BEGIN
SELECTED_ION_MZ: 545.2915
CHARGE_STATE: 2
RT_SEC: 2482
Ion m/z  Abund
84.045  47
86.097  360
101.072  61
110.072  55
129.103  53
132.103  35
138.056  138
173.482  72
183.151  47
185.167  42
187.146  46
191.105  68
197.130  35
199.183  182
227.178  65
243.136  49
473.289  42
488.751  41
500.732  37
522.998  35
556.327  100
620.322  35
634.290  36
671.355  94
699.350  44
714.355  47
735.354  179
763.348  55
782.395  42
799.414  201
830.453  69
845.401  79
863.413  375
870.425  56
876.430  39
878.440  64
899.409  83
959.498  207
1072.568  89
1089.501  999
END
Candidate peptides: {"LLQDM(+15.99)GQRL": 0.99}
Mass error: +3.3 ppm
Species: Homo sapiens
Precursor neutral mass: 1088.568 Da
Ions assigned: 84.045 = imm. Q-NH3; 86.097 = imm. L/I; 101.072 = imm. Q; 132.103 = y1; 199.183 = a2; 227.178 = b2; 473.289 = y4; 488.751 = y8²⁺; 556.327 = y5-CH4SO; 620.322 = y5; 671.355 = y6-CH4SO; 735.354 = y6; 799.414 = y7-CH4SO; 845.401 = y7-H2O; 863.413 = y7

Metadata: Source organism: Homo sapiens. Conditions of this sample: run type: fraction series; strain: SK-N-MC expressing HLA-A*02:01; material: cells; health: Ewing sarcoma; treatment: untreated; extract: HLA class I peptides (bb7.2 immunoprecipitation); fraction: 10. Prep note: protease digestion skipped. The spectra were recorded on Orbitrap Fusion.